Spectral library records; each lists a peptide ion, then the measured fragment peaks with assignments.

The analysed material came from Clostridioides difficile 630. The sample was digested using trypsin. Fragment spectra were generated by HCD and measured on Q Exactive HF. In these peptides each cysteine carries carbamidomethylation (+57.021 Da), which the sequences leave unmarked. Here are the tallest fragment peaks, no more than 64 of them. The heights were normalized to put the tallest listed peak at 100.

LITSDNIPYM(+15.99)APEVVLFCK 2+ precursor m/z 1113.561
111.14	14	?
117.65	11	?
129.10	21	y1-H2O
159.00	12	?
159.09	12	?
175.12	14	?
185.16	11	?
201.12	15	?
215.14	16	?
227.17	14	b2
229.12	29	?
230.12	15	?
233.17	22	?
261.16	28	?
305.99	43	?
307.14	20	y2
317.11	15	?
334.19	23	?
342.20	52	?
418.16	22	TSDN internal
441.27	18	EVVL internal
447.14	14	?
454.21	17	y3
479.20	19	PYM(+15.99)A internal
525.28	13	?
531.24	23	?
567.30	21	y4
599.30	16	?
627.30	26	b6-NH3
644.33	47	b6
655.30	12	?
666.36	18	y5
723.38	27	?
729.39	13	?
735.35	16	y12++
739.40	13	b7-H2O
757.41	17	b7
816.46	14	?
817.45	15	?
895.43	23	?
903.44	20	?
966.48	23	?
991.52	25	y8
1016.52	19	?
1028.55	14	?
1062.56	20	y9
1095.58	61	?
1142.58	75	?
1228.62	24	?
1289.66	21	?
1295.70	22	?
1296.67	16	?
1405.72	84	y12-CH4SO
1469.71	100	y12
Confidence: 99%

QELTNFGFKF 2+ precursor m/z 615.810
119.47	4	?
120.08	49	imm(F)
129.10	100	?
136.08	4	?
147.11	7	?
158.15	3	?
163.43	3	?
166.09	26	y1
174.62	3	?
187.14	7	LT-CO internal
195.08	5	?
197.13	5	LT-H2O internal
211.81	13	?
215.14	5	LT internal
216.10	6	TN internal
241.08	14	b2-NH3
262.12	7	NF internal
276.17	6	y2-H2O
277.15	5	y2-NH3
294.18	47	y2
311.17	5	?
319.14	6	NFG internal
326.17	7	?
354.17	8	b3-NH3
400.85	4	?
431.22	4	?
437.20	23	?
455.22	22	b4-NH3
469.25	4	?
498.27	22	y4
550.40	4	?
551.24	8	?
645.34	22	y5
716.33	25	b6-NH3
738.30	5	?
755.33	5	?
759.38	23	y6
860.43	20	y7
Confidence: 99%

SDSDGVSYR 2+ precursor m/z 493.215
102.06	11	?
110.07	10	?
115.05	25	?
120.08	17	?
127.09	4	?
129.07	3	?
129.10	53	?
129.11	4	imm(R)
130.09	22	?
131.08	21	?
133.04	3	?
136.08	20	imm(Y)
138.05	8	?
147.11	28	?
157.06	81	?
158.09	9	y1-NH3
173.09	4	?
175.07	58	a2
175.12	24	y1
185.06	7	b2-H2O
195.08	4	?
203.07	81	b2
211.80	5	?
211.82	4	?
223.11	5	SY-CO internal
226.12	9	?
240.13	3	?
244.09	3	?
251.10	4	SY internal
258.15	4	?
260.09	4	SDG internal
262.14	4	?
272.09	4	b3-H2O
290.10	4	b3
295.14	3	?
313.15	15	?
331.16	5	?
333.18	5	?
338.18	15	y2
341.15	4	?
408.19	10	y3-NH3
425.21	80	y3
436.73	15	?
476.72	13	?
524.28	25	y4
581.30	85	y5
620.28	5	?
647.33	5	?
650.32	4	?
656.29	4	?
678.32	4	y6-H2O
679.31	11	y6-NH3
681.44	5	?
696.33	73	y6
709.43	11	?
718.38	4	?
765.36	12	y7-H2O
766.35	8	?
775.39	12	?
783.36	100	y7
793.37	4	?
838.48	4	?
880.38	7	y8-H2O
898.39	3	y8
Confidence: 99%